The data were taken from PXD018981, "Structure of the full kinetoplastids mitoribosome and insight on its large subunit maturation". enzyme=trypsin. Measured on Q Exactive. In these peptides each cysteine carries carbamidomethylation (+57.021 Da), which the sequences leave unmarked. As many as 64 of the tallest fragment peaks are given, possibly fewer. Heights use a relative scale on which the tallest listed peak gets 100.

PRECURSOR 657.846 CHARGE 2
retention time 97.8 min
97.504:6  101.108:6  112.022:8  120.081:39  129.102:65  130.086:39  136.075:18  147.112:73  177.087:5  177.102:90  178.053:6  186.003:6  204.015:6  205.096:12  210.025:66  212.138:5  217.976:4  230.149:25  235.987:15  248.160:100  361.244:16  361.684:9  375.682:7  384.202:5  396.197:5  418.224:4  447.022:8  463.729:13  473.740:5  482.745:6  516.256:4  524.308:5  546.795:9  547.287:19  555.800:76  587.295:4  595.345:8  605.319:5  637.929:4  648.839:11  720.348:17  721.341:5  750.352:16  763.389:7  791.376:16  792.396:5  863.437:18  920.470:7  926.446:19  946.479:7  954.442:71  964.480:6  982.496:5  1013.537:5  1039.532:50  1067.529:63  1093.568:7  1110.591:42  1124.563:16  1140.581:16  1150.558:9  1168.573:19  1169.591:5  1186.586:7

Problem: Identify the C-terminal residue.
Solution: Lysine [K].

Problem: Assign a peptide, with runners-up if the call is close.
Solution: {"GFPFRDAYLTK": "99%"}

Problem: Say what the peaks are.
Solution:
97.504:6[?]  101.108:6[K immonium]  112.022:8[?]  120.081:39[F immonium]  129.102:65[y1-H2O]  130.086:39[y1-NH3]  136.075:18[Y immonium]  147.112:73[y1]  177.087:5[?]  177.102:90[a2]  178.053:6[?]  186.003:6[?]  204.015:6[?]  205.096:12[b2]  210.025:66[?]  212.138:5[?]  217.976:4[?]  230.149:25[y2-H2O]  235.987:15[?]  248.160:100[y2]  361.244:16[y3]  361.684:9[?]  375.682:7[?]  384.202:5[?]  396.197:5[b7^2]  418.224:4[?]  447.022:8[?]  463.729:13[?]  473.740:5[?]  482.745:6[?]  516.256:4[internal PFRD]  524.308:5[y4]  546.795:9[y9-H2O^2]  547.287:19[y9-NH3^2]  555.800:76[y9^2]  587.295:4[internal PFRDA]  595.345:8[y5]  605.319:5[b5]  637.929:4[?]  648.839:11[p-H2O^2]  720.348:17[b6]  721.341:5[?]  750.352:16[internal PFRDAY]  763.389:7[a7]  791.376:16[b7]  792.396:5[?]  863.437:18[?]  920.470:7[?]  926.446:19[a8]  946.479:7[?]  954.442:71[b8]  964.480:6[?]  982.496:5[?]  1013.537:5[y8]  1039.532:50[a9]  1067.529:63[b9]  1093.568:7[y9-NH3]  1110.591:42[y9]  1124.563:16[?]  1140.581:16[a10]  1150.558:9[b10-H2O]  1168.573:19[b10]  1169.591:5[?]  1186.586:7[?]

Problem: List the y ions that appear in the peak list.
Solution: y1, y2, y3, y4, y5, y8 and y9.

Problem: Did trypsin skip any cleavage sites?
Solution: The enzyme failed to cut after R5, giving a count of 1.

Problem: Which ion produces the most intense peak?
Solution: At m/z 248.160 the ion is y2, which denotes the last 2 residues (TK), charge 1+.